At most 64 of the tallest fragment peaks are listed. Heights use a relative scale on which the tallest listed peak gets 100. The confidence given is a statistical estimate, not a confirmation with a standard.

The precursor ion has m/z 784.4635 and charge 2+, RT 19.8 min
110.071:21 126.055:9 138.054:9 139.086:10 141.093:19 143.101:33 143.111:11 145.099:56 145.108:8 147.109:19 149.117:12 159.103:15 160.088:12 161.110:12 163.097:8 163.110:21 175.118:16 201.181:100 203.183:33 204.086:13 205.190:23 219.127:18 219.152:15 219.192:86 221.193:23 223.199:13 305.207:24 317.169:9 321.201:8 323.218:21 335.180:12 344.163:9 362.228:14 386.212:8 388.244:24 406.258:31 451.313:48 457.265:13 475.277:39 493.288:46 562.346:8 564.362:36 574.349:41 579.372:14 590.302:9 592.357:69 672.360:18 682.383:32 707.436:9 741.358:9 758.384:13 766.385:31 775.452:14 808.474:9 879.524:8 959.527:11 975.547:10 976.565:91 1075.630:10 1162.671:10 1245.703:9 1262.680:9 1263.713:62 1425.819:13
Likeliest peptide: (itraq8)-TSVPATQQK(itraq8) [99%]
Molecular formula: C54[13C]14H118N18[15N]2O21; Theoretical neutral mass: 1566.9191 Da; Neutral mass: 1566.912 Da; Residues whose order the peaks leave open: none
Fragment matches:
110.071 21 ?
126.055 9 ?
138.054 9 ?
139.086 10 ?
141.093 19 ?
143.101 33 ?
143.111 11 ?
145.099 56 ?
145.108 8 ?
147.109 19 ?
149.117 12 ?
159.103 15 ?
160.088 12 ?
161.110 12 ?
163.097 8 ?
163.110 21 ?
175.118 16 ?
201.181 100 ?
203.183 33 ?
204.086 13 ?
205.190 23 ?
219.127 18 ?
219.152 15 ?
219.192 86 ?
221.193 23 ?
223.199 13 ?
305.207 24 ?
317.169 9 ?
321.201 8 ?
323.218 21 ?
335.180 12 ?
344.163 9 ?
362.228 14 ?
386.212 8 ?
388.244 24 ?
406.258 31 b1
451.313 48 y1
457.265 13 ?
475.277 39 b2-H2O
493.288 46 b2
562.346 8 y2-NH3
564.362 36 a3
574.349 41 b3-H2O
579.372 14 y2
590.302 9 ?
592.357 69 b3
672.360 18 ?
682.383 32 ?
707.436 9 y3
741.358 9 ?
758.384 13 ?
766.385 31 ?
775.452 14 prec-H2O++
808.474 9 y4
879.524 8 y5
959.527 11 y6-NH3
975.547 10 ?
976.565 91 y6
1075.630 10 y7
1162.671 10 y8
1245.703 9 ?
1262.680 9 ?
1263.713 62 ?
1425.819 13 ?

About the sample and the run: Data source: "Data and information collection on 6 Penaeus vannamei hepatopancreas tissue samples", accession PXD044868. Source organism: Penaeus vannamei. Sample conditions: material: hepatopancreas; treatment: white spot syndrome virus infection; time: 12 h post infection. Enzyme used for proteolysis: trypsin. MS instrument: Q Exactive HF.